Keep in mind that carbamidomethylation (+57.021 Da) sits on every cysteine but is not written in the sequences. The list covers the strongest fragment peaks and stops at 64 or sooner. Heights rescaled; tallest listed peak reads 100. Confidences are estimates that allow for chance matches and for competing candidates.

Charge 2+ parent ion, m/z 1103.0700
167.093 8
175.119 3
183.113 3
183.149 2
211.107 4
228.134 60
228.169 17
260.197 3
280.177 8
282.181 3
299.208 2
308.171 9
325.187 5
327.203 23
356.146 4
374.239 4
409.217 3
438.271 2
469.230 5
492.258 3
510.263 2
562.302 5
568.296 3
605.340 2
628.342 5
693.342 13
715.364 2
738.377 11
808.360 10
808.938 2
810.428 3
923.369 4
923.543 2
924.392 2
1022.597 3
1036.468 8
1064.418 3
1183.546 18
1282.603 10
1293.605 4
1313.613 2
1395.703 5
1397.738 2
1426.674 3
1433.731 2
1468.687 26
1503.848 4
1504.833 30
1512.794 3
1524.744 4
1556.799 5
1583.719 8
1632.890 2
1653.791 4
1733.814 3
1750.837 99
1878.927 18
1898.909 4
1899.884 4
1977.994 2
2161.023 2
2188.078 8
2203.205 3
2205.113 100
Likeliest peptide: LNVKPEEIVFLDDMGMNLK, probability 99%
Mods: none; Elemental formula: C98H161N23O30S2; Precursor error: +1.5 ppm; Explained intensity: 49%; From protein: Acyl-CoA dehydrogenase family member 10 (NEMVEDRAFT_v1g102677, A7S305); Protein's organism: Nematostella vectensis
Assignments: 211.107: b2-NH3; 228.134: b2; 228.169: int. VK; 260.197: y2; 299.208: a3; 327.203: b3; 356.146: int. PEE; 374.239: y3; 438.271: b4-NH3; 469.230: int. PEEI; 562.302: y5; 568.296: int. PEEIV; 693.342: y6; 715.364: int. PEEIVF; 810.428: b7; 1022.597: b9; 1183.546: y10; 1395.703: y12; 1512.794: b13; 1524.744: y13; 1653.791: y14; 1733.814: y15-NH3; 1750.837: y15; 1878.927: y16; 1977.994: y17

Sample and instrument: Species: Nematostella vectensis. Proteolysis: trypsin. The measurements were made on Q Exactive. Charge deconvolution was applied to those fragments whose charge was readable.